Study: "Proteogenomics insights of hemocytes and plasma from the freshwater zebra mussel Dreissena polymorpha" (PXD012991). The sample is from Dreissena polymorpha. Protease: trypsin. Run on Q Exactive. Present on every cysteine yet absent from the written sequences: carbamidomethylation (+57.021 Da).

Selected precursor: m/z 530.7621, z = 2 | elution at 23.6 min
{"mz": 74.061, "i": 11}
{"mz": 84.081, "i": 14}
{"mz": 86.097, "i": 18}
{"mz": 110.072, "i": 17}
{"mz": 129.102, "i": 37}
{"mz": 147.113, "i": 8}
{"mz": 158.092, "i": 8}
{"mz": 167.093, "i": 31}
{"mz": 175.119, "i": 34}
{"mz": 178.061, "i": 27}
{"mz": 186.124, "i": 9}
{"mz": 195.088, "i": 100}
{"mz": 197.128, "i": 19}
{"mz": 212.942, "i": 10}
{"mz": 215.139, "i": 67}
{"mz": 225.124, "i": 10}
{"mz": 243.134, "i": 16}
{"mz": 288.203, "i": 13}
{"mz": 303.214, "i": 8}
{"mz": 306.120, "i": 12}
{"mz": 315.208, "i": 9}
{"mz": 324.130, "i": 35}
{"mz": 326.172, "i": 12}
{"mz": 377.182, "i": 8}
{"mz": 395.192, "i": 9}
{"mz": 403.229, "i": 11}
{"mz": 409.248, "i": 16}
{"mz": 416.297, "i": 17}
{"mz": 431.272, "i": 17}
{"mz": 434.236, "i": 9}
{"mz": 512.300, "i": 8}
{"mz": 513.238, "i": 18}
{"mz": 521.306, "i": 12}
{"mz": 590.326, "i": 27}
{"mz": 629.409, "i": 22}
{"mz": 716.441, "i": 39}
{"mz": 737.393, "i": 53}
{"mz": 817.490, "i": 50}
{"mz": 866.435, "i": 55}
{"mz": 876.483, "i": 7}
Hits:
1) GHEFGVTTGR | firm, 99%
Matched intensity: 43%
Bonds covered: 5 of 9
Stretches of unproven order: G1-H2, G5-V6, T7-G9
Fragment assignments:
175.119  y1
434.236  y4
590.326  y6
737.393  y7
866.435  y8
195.088  b2
324.130  b3
158.092  y1-NH3
306.120  b3-H2O
167.093  a2
74.061  imm(T)
110.072  imm(H)